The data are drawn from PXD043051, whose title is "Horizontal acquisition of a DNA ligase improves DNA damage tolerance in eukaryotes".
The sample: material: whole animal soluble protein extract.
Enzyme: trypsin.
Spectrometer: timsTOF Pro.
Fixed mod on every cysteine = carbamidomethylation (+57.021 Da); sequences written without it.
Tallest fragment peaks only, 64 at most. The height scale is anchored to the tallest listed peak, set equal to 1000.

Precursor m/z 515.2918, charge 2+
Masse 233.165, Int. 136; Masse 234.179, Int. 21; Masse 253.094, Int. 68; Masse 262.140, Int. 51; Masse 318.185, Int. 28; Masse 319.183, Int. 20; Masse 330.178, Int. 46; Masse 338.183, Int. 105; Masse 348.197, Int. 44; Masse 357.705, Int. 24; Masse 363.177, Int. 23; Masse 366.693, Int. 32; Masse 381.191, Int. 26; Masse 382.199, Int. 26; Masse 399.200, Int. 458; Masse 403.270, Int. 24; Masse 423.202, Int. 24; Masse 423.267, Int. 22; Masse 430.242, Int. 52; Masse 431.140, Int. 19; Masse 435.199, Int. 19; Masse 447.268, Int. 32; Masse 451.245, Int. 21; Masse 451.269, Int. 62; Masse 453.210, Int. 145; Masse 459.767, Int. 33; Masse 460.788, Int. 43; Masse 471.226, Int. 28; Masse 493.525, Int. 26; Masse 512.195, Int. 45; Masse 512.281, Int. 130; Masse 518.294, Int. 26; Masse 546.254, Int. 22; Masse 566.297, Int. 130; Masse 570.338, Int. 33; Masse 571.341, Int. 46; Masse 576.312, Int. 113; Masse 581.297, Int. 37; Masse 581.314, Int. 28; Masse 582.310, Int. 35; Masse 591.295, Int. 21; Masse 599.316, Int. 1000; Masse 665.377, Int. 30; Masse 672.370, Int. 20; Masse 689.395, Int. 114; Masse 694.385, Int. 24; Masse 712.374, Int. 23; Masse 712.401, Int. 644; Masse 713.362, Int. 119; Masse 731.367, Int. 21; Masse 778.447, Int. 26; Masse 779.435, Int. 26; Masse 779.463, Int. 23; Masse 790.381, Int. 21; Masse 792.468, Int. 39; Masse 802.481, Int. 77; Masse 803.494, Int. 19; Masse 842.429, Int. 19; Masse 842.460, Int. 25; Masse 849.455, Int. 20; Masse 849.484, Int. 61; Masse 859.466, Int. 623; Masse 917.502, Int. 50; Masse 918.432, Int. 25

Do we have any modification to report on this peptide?
None to report.

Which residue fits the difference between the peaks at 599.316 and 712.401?
Observed difference: 113.085. Matching residue: leucine or isoleucine (L/I). Residue mass: 113.084.

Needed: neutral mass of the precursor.
With 1.00728 as the proton mass, (m/z − 1.00728) × 2 = 1028.569 Da.

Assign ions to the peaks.
y2 +DK = 262.14 | y3 +H = 399.20 | y4 +I = 512.28 | y5 +S = 599.32 | y6 +I = 712.40 | y7 +F = 859.47 | y7++ = 430.24 | b3 +GLF = 318.19 | b5 +IS = 518.29 | y3-H2O = 381.19 | y5-H2O = 581.30 | y6-H2O = 694.39 | y7-NH3 = 842.43 | internal HD = 253.09 | internal SIH = 338.18 | internal ISIH = 451.27 | internal SIHD = 453.21

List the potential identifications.
- GLFISIHDK [very strong]

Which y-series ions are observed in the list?
y2, y3, y4, y5, y6 and y7.

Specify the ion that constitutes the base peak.
That's y5 at m/z 599.316, in other words the last 5 residues (SIHDK), charge 1+.